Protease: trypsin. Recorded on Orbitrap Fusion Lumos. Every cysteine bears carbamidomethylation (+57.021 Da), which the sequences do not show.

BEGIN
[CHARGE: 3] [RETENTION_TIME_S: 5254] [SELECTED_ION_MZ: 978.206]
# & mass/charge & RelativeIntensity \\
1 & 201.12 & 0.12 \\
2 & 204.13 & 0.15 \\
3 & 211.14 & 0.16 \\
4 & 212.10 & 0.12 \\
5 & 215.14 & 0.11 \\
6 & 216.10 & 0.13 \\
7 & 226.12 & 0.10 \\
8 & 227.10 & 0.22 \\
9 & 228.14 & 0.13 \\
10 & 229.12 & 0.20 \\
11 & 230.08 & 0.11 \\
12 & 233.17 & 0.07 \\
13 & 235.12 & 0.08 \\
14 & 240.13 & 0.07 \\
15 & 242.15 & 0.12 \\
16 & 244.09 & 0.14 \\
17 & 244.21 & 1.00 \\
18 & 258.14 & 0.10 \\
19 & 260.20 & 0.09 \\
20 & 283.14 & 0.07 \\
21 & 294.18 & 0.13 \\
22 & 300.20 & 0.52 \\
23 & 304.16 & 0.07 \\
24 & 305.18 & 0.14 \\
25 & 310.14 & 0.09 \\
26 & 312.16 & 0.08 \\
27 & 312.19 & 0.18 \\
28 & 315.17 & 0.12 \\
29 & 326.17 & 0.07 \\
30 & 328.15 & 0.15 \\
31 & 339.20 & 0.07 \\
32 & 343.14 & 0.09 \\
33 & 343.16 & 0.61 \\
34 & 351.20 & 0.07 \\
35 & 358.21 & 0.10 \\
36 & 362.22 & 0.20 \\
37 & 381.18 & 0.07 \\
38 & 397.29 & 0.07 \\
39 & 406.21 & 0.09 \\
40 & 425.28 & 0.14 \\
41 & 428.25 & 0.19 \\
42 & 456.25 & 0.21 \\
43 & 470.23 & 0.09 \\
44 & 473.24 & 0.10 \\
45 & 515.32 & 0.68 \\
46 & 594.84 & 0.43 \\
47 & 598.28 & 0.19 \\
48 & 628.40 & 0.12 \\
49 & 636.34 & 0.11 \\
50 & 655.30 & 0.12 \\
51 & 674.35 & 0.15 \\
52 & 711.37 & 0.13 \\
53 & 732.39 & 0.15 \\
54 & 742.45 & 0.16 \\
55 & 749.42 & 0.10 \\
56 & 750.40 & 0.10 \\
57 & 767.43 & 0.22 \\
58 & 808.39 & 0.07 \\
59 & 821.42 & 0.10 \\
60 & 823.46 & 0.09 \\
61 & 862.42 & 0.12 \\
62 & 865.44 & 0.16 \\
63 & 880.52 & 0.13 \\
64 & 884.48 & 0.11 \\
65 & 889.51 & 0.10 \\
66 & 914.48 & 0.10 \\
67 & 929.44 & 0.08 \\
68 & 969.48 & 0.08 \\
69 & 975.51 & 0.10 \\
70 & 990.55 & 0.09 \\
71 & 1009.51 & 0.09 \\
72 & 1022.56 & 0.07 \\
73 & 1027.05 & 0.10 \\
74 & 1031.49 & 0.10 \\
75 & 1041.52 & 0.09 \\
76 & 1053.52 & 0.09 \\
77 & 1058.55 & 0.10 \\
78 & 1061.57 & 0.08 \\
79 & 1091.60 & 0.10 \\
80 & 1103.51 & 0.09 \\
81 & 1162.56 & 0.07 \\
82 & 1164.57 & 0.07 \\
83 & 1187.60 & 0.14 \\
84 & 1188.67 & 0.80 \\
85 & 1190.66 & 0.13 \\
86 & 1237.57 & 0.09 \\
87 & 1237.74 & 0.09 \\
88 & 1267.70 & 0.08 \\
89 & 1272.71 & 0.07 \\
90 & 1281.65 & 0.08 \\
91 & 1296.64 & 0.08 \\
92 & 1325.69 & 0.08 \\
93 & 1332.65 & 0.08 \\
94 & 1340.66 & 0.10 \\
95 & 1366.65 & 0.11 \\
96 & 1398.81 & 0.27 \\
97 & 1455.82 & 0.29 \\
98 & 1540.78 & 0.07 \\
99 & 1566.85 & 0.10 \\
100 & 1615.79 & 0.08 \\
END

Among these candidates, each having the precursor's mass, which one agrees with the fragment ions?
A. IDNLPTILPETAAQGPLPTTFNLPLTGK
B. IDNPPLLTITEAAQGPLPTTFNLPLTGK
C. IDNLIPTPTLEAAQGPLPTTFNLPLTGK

A. Matched b and y ions stand at 19 for A, 14 for B and 16 for C.

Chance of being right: 99%
Marked peaks: 201.12 a2 | 204.13 y2 | 229.12 b2 | 283.14 int. QGP | 294.18 int. LPT-H2O | 305.18 y3 | 310.14 int. PET-H2O | 312.19 int. LPT | 315.17 a3 | 328.15 int. PET | 343.16 b3 | 425.28 int. LPTI | 428.25 a4 | 456.25 b4 | 470.23 int. PETAA | 515.32 y5 | 594.84 y11++ | 598.28 int. PETAAQ | 628.40 y6 | 636.34 b6-H2O | 674.35 int. PTTFNL | 742.45 y7 | 749.42 b7-H2O | 750.40 b7-NH3 | 767.43 b7 | 880.52 b8 | 889.51 y8 | 990.55 y9 | 1027.05 y20++ | 1091.60 y10 | 1188.67 y11 | 1190.66 y23++ | 1398.81 y13 | 1455.82 y14 | 1566.85 y15-NH3